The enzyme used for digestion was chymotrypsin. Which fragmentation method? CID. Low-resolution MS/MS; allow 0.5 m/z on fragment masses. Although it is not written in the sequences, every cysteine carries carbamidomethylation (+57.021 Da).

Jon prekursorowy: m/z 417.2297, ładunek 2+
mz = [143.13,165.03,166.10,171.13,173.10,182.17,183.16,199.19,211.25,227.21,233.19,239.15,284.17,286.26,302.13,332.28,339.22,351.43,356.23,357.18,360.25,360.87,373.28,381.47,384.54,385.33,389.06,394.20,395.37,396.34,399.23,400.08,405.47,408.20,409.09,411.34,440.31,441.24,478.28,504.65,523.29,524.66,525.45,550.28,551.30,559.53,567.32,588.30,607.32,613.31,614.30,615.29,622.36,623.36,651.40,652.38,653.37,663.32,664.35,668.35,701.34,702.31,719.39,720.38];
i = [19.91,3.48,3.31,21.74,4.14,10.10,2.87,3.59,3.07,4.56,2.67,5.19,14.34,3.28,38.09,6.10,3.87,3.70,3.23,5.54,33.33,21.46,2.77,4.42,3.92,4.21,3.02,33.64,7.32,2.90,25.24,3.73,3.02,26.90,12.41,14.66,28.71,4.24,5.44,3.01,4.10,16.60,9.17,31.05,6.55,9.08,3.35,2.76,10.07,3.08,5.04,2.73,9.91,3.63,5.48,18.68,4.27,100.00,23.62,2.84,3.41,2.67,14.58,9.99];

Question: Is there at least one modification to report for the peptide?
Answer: No, nothing to report.

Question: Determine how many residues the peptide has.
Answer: It contains 7 residues.

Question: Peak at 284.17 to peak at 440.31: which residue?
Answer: Subtraction gives 156.14, which matches the residue mass of arginine (R) (156.10).

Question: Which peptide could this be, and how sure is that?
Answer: GLLRPDY
Confidence in the match: 99%

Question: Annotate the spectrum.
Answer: [(182.17, "y1+"), (394.20, "y3+"), (550.28, "y4+"), (663.32, "y5+"), (171.13, "b2+"), (284.17, "b3+"), (440.31, "b4+"), (652.38, "b6+"), (143.13, "a2+"), (408.20, "parent-H2O++"), (395.37, "y3+ isotope"), (441.24, "b4+ isotope"), (551.30, "y4+ isotope"), (653.37, "b6+ isotope"), (664.35, "y5+ isotope")]

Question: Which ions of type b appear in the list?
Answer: b2, b3, b4 and b6.